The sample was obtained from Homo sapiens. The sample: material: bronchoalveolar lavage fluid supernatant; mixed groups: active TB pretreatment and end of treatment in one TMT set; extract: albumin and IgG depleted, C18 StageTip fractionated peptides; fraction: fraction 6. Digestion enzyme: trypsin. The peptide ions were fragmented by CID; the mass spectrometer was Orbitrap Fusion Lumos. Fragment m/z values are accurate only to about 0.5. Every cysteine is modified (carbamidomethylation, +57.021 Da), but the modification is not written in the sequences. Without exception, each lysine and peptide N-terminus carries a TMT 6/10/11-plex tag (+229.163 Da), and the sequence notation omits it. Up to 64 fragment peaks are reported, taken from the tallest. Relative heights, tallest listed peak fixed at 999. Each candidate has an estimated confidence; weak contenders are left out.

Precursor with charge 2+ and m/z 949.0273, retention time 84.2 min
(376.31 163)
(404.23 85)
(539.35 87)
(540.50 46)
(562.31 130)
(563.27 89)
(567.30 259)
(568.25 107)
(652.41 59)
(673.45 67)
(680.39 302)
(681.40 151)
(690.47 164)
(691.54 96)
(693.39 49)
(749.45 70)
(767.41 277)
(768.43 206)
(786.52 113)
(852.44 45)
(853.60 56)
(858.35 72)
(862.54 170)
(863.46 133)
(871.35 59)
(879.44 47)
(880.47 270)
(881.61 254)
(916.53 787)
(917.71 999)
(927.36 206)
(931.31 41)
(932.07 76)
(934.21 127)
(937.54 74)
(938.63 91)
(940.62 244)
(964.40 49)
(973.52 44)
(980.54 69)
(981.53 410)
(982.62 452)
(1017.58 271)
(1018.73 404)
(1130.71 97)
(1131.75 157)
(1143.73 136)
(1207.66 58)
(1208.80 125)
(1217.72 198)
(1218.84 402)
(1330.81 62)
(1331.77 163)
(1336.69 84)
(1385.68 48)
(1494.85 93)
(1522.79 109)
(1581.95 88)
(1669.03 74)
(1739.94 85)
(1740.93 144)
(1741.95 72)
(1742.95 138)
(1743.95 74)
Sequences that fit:
1) SSYLSLTPEQWK | 99%
Modifications: only the fixed ones; Chemical formula: C82[13C]8H139N17[15N]2O25; Calculated monoisotopic mass: 1896.0399 Da; Matched intensity: 42%; Backbone bonds with an ion: 9 of 11; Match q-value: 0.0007; Peptide ends: one end was not made by the enzyme; Residues whose order the peaks leave open: S1-S2, P8-E9
Fragment ions: y_1 376.31 | b_2 404.23 | a_3 539.35 | y_2 562.31 | b_3 567.30 | b_3 isotope 568.25 | a_4 652.41 | y_3-NH3 673.45 | b_4 680.39 | b_4 isotope 681.40 | y_3 690.47 | y_3 isotope 691.54 | b_5-H2O 749.45 | b_5 767.41 | a_6 852.44 | b_6-H2O 862.54 | b_6 880.47 | y_5 916.53 | b_7 981.53 | y_6 1017.58 | y_7 1130.71 | b_9 1207.66 | y_8 1217.72 | y_9 1330.81